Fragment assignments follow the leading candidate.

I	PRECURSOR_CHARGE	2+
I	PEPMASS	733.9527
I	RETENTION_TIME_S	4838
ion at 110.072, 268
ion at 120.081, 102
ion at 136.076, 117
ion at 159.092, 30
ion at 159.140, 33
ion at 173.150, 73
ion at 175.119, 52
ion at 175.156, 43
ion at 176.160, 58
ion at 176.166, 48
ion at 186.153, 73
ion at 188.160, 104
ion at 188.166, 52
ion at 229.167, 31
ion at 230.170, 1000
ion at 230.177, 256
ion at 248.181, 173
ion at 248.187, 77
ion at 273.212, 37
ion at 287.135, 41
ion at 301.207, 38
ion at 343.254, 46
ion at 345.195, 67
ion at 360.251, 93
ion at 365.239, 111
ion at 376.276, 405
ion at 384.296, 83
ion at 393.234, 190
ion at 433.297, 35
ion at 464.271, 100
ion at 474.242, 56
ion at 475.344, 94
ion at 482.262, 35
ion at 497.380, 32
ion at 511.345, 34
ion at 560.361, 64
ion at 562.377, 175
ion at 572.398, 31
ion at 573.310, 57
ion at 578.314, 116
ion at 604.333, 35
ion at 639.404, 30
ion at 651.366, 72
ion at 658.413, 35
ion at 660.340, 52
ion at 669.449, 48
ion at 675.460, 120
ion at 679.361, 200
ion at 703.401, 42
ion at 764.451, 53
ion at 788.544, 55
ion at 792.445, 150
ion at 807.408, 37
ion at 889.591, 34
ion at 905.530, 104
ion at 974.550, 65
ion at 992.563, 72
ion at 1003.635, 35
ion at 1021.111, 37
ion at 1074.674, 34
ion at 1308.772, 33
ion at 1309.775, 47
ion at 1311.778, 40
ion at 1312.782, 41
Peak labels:
ion	m/z
y1 +K(tmt)	376.276
y2 +V	475.344
y3 +S	562.377
y4 +L	675.460
y5 +L	788.544
y6 +T	889.591
y7 +N	1003.635
y8 +A	1074.674
b1 +(tmt)-Y	393.234
b2 +A	464.271
b3 +N	578.314
b4 +T	679.361
b5 +L	792.445
b6 +L	905.530
b7 +S	992.563
b7-H2O	974.550
a1	365.239
a4	651.366
a5	764.451
int. ANT	287.135
Imm-Y	136.076
intact tag	230.170
Assignment: (tmt)-YANTLLSVK(tmt) (99%)
Modified residues: a TMT 6/10/11-plex tag on the N-terminus and a TMT 6/10/11-plex tag on K9
Molecular formula: C62[13C]8H117N13[15N]2O18
Calculated mass: 1465.8910 Da
Error: -0.1 ppm
Explained intensity: 56%
Protein: Ras GTPase-activating-like protein IQGAP2 (IQGAP2, Q13576)
Protein positions: 412-420
Taxon: Homo sapiens
Stretches of unproven order: none

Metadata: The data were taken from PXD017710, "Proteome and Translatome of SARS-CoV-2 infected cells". The sample originates from Homo sapiens. Sample details: run type: fraction series; material: cells; fraction: 6. Protease for the digest: trypsin. Fragmentation by HCD; spectra measured on Q Exactive HF.